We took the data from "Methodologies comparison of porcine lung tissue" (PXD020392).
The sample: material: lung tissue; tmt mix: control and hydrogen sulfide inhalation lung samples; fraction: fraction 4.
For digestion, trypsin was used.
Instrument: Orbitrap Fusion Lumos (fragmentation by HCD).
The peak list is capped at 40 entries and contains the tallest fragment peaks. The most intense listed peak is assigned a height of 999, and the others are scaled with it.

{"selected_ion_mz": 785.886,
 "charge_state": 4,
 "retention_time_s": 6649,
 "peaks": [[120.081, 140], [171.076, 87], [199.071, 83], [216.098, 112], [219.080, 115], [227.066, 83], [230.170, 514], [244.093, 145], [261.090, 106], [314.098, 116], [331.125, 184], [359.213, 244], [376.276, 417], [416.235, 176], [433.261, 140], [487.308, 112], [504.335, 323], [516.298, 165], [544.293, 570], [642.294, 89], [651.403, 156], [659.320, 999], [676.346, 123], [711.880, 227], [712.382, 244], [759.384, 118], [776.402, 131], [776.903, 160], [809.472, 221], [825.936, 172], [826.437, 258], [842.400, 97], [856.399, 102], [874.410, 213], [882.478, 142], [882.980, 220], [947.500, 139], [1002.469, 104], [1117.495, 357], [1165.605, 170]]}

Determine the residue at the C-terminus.
Residue: lysine (K).

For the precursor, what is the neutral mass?
3139.515 Da, where the mass equals 4 times (m/z − 1.00728).

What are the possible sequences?
[TMT6plex]-EGQDQSQDMELVETRPSGDGTFQK[TMT6plex] - very strong, 99%

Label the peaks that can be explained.
b4 at 659.320 | b3 at 544.293 | cleaved tag at 230.170 | y1 at 376.276 | b8 at 1117.495 | y2 at 504.335 | y13(2+) M+1 at 826.437 | b1 at 359.213 | y11(2+) M+1 at 712.382 | y11(2+) at 711.880 | y5 at 809.472 | y14(2+) M+1 at 882.980 | b6 at 874.410 | int DQS at 331.125 | b2 at 416.235 | y13(2+) at 825.936 | y9 at 1165.605 | a3 at 516.298 | y12(2+) M+1 at 776.903 | y3 at 651.403 | int QD at 244.093 | y14(2+) at 882.478 | Imm-F at 120.081 | y12(2+) at 776.402 | int QS at 216.098 | y2-NH3 at 487.308 | int ME at 261.090 | b7 at 1002.469 | b6-H2O at 856.399 | b4-NH3 at 642.294

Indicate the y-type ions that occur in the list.
y1, y2, y3, y5, y9, y11, y12, y13 and y14.